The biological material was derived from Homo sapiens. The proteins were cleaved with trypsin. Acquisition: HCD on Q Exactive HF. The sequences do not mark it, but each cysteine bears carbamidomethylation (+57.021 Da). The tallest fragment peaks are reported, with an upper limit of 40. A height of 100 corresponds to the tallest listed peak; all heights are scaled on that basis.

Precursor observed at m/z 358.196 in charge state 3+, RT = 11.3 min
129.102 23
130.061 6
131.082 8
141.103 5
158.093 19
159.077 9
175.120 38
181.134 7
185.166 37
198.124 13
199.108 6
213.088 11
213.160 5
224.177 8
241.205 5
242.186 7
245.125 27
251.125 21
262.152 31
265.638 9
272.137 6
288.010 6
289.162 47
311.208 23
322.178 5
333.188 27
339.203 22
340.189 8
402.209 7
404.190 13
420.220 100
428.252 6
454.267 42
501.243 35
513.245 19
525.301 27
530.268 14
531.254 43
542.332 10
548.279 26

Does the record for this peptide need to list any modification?
No, nothing to report.

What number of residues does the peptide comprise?
Length: 10 residues.

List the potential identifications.
KLDPAQSASR, probability 0.99

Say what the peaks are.
| m/z | ion |
|---|---|
| 131.082 | SA-CO internal |
| 158.093 | y1-NH3 |
| 159.077 | SA internal |
| 175.120 | y1 |
| 213.088 | DP internal |
| 224.177 | b2-H2O |
| 242.186 | b2 |
| 245.125 | y2-NH3 |
| 262.152 | y2 |
| 265.638 | y5-H2O(2+) |
| 333.188 | y3 |
| 339.203 | b3-H2O |
| 340.189 | b3-NH3 |
| 402.209 | y4-H2O |
| 420.220 | y4 |
| 454.267 | b4 |
| 525.301 | b5 |
| 530.268 | y5-H2O |
| 531.254 | y5-NH3 |
| 548.279 | y5 |

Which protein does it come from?
Spectrin alpha chain, non-erythrocytic 1 (SPTAN1, Q13813), residues 1023 to 1032.